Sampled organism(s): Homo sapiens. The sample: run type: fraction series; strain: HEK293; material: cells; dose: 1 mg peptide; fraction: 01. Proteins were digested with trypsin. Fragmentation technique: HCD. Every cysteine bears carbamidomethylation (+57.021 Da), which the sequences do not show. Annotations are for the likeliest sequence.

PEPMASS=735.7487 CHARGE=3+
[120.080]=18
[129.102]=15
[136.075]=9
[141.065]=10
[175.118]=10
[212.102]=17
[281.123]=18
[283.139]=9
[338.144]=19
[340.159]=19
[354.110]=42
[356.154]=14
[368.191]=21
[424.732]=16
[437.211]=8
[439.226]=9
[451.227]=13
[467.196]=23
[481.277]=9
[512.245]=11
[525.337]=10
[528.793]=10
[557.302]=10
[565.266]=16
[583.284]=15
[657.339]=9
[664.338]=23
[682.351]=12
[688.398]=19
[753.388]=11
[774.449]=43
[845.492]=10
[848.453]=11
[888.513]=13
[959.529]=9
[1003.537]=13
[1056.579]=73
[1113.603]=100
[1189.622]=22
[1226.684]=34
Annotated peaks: [(120.080, "imm F"), (141.065, "b(1)"), (175.118, "y(1)"), (212.102, "internal-PN"), (281.123, "b(3)-H2O"), (283.139, "internal-PNA"), (338.144, "b(4)-H2O"), (340.159, "internal-GPNA"), (356.154, "b(4)"), (437.211, "b(5)-H2O"), (451.227, "y(3)"), (512.245, "b(6)"), (528.793, "y(9)(2+)"), (557.302, "y(10)(2+)"), (565.266, "b(7)-H2O"), (583.284, "b(7)"), (664.338, "b(8)-H2O"), (682.351, "b(8)"), (753.388, "b(9)"), (774.449, "y(6)"), (845.492, "y(7)"), (848.453, "b(10)-H2O"), (959.529, "y(8)"), (1056.579, "y(9)"), (1113.603, "y(10)"), (1226.684, "y(11)")]
Leading candidate: [+43.0058]-PTGGVGAVALLIGPNAPLIFER (0.99)
Mods: carbamylation on the N-terminus
Chemical formula: C101H165N27O28
Intensity explained: 70%
Bond coverage: 14 of 21
Protein: Hydroxymethylglutaryl-CoA synthase, cytoplasmic (HMGCS1, Q01581)
Residues: 170-191
Species: Homo sapiens
Precursor neutral mass: 2204.224 Da